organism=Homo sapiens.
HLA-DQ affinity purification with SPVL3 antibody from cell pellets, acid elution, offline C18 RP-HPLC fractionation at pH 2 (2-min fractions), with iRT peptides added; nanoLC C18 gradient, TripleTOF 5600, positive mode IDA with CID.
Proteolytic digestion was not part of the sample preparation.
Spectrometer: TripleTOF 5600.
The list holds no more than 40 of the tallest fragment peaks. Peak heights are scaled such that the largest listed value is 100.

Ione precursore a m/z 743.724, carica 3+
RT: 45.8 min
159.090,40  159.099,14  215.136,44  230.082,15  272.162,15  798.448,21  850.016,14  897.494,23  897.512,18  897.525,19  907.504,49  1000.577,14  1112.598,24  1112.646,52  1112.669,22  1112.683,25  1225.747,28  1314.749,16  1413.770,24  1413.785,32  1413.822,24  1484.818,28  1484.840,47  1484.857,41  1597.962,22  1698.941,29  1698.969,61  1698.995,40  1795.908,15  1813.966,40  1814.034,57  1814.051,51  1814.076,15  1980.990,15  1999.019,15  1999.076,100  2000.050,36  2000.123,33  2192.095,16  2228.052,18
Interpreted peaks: y2 at 215.136; y3 at 272.162; y7 at 798.448; y8 at 897.512; y10 at 1112.646; y11 at 1225.747; y13 at 1413.822; y14 at 1484.840; y15 at 1597.962; y16 at 1698.969; y16++ at 850.016; y17 at 1814.034; y17++ at 907.504; y18 at 2000.050; y18++ at 1000.577; b2 at 230.082; imm. W at 159.090
Best match: DNWDTLASTLSKVREQLGPV
Confidence: 99%
Other contenders: n/a
PTMs: none
Molecular formula: C97H157N27O33
Theoretical neutral mass: 2228.1437 Da
Share of listed intensity explained: 46%
Backbone bonds with an ion: 12 of 19
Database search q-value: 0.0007
Taxon: Bos taurus
Observed mass: 2228.150 Da